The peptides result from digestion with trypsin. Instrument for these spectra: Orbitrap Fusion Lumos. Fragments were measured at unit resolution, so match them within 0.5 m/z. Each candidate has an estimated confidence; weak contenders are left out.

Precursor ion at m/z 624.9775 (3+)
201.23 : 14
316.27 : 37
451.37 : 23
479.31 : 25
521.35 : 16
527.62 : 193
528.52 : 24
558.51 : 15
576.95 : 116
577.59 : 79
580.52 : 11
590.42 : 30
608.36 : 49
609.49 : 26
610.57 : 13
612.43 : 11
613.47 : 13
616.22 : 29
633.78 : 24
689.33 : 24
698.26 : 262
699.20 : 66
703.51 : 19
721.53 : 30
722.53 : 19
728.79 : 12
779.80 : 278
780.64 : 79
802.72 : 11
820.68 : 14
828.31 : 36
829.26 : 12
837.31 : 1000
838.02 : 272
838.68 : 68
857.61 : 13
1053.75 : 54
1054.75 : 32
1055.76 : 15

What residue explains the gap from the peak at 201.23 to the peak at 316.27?
Peak-to-peak difference 115.04; matches aspartate (D), residue mass 115.03.

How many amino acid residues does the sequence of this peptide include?
17 amino acid residues.

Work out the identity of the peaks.
612.43 y6, 1053.75 y10, 527.62 y10²⁺, 576.95 y11²⁺, 698.26 y13²⁺, 779.80 y14²⁺, 837.31 y15²⁺, 201.23 b2, 316.27 b3, 479.31 b4, 608.36 b5, 721.53 b6, 451.37 a4, 609.49 b5+i, 1054.75 y10+i

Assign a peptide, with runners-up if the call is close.
#1 SLDYELVPVNMAAGEHK, 0.99

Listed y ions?
y6, y10, y11, y13, y14 and y15.

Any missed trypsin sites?
It has none.

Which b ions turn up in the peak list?
b2, b3, b4, b5 and b6.

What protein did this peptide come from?
glutathione transferase (SELMODRAFT_184606, D8T1M3), residues 25 to 41.